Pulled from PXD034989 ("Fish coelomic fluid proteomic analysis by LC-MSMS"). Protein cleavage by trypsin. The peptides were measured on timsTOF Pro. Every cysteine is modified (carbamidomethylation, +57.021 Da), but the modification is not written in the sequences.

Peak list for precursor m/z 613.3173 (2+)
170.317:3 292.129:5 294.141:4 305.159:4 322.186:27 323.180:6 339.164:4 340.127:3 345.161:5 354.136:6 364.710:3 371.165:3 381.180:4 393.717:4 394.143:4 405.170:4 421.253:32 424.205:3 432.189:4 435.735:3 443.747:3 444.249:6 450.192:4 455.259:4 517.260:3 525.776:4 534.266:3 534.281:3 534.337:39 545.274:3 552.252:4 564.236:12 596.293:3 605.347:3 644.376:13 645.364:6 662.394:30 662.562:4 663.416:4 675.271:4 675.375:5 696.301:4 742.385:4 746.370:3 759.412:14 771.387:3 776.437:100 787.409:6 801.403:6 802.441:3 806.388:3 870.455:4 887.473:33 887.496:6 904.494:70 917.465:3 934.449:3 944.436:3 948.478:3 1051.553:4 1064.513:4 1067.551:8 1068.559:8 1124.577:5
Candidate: TGYQNQLVFR
Probability: 0.99
Formula: C55H84N16O16
Monoisotopic mass: 1224.6251 Da
Intensity explained: 71%
Bonds covered: 8 of 9
Protein: Complement C3-like (LOC116042833, A0A8C9WYS2)
Residues: 1046-1055
Neutral mass: 1224.620 Da
Order not shown by the fragments: F9-R10
Peak identities:
322.186	y2
421.253	y3
534.337	y4
662.394	y5
776.437	y6
904.494	y7
1067.551	y8
534.281	y8++
1124.577	y9
450.192	b4
564.236	b5
305.159	y2-NH3
645.364	y5-NH3
759.412	y6-NH3
887.473	y7-NH3
432.189	b4-H2O
675.271	b6-NH3
294.141	a3
292.129	int. YQ
371.165	int. QNQ
455.259	int. NQLV
1068.559	y8 isotope